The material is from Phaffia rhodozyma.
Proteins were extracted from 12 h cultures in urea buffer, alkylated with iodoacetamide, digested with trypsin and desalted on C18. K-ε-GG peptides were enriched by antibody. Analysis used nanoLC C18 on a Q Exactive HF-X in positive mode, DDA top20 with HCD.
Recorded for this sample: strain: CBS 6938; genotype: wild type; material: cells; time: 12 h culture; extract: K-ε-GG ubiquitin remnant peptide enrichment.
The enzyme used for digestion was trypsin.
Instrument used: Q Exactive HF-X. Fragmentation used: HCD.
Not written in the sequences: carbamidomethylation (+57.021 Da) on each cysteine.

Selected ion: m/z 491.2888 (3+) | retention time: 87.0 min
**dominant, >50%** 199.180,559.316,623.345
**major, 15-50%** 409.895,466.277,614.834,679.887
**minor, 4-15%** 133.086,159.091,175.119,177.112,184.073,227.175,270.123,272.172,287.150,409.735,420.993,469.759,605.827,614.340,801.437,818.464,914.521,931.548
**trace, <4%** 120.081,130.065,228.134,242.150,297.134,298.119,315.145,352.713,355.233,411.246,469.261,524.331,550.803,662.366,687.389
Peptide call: LIQWLNYLRPR
How sure: 99%
Modifications: none; Calculated mass: 1470.8460 Da; Matched intensity: 81%; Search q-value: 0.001; Protein: GTPase (A0A0F7SUR3); Position in protein: 201-211; Organism: Phaffia rhodozyma; Cleavage: one end was not made by the enzyme; Residues the ladder does not order: Y7-R9
Interpreted peaks: 175.12 -> y1, 272.17 -> y2, 352.71 -> y5(2+), 818.46 -> y6, 409.74 -> y6(2+), 931.55 -> y7, 466.28 -> y7(2+), 559.32 -> y8(2+), 623.35 -> y9(2+), 679.89 -> y10(2+), 227.18 -> b2, 355.23 -> b3, 411.25 -> y3-17, 524.33 -> y4-17, 687.39 -> y5-17, 801.44 -> y6-17, 914.52 -> y7-17, 550.80 -> y8-17(2+), 614.83 -> y9-17(2+), 199.18 -> a2, 228.13 -> int(LN), 242.15 -> int(IQ), 287.15 -> int(QW-28), 315.15 -> int(QW), 159.09 -> imm. W